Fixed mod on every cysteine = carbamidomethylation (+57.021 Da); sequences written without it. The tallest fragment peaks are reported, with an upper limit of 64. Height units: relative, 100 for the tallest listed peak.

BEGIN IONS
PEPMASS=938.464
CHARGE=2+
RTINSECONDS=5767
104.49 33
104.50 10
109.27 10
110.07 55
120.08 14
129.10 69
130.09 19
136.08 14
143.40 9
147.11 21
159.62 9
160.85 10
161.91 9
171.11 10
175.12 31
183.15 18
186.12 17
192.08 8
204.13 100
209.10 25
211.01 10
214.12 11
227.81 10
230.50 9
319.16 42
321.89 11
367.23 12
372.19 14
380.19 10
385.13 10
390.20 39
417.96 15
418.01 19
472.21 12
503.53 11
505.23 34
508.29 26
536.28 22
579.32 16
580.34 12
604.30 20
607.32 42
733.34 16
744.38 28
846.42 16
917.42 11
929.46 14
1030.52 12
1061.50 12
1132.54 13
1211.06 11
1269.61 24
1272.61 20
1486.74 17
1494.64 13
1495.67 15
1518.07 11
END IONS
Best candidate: LGLDHAHANTLEVDADGK (confident, 99%)
Chemical formula: C79H126N24O29 | Explained intensity: 64% | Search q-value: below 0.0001 | Source protein: Phosphoserine phosphatase (serB, A0ABR4RLB3) | Protein positions: 186-203 | Species: Bordetella bronchiseptica | Precursor neutral mass: 1874.913 Da
What each peak is:
m/z 147.11: y1
m/z 204.13: y2
m/z 319.16: y3
m/z 390.20: y4
m/z 505.23: y5
m/z 604.30: y6
m/z 733.34: y7
m/z 846.42: y8
m/z 1061.50: y10
m/z 1132.54: y11
m/z 1269.61: y12
m/z 171.11: b2
m/z 536.28: b5
m/z 607.32: b6
m/z 744.38: b7
m/z 929.46: b9
m/z 1030.52: b10
m/z 1486.74: b14
m/z 129.10: y1-H2O
m/z 130.09: y1-NH3
m/z 186.12: y2-H2O
m/z 372.19: y4-H2O
m/z 508.29: a5
m/z 579.32: a6
m/z 209.10: int. HA
m/z 110.07: immonium H

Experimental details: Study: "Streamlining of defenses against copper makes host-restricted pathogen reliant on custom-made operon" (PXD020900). The origin of the sample is Bordetella bronchiseptica. Recorded for this sample: material: cells; medium: Stainer-Scholte medium. Digestion was done with trypsin. What were the spectra measured on? Q Exactive.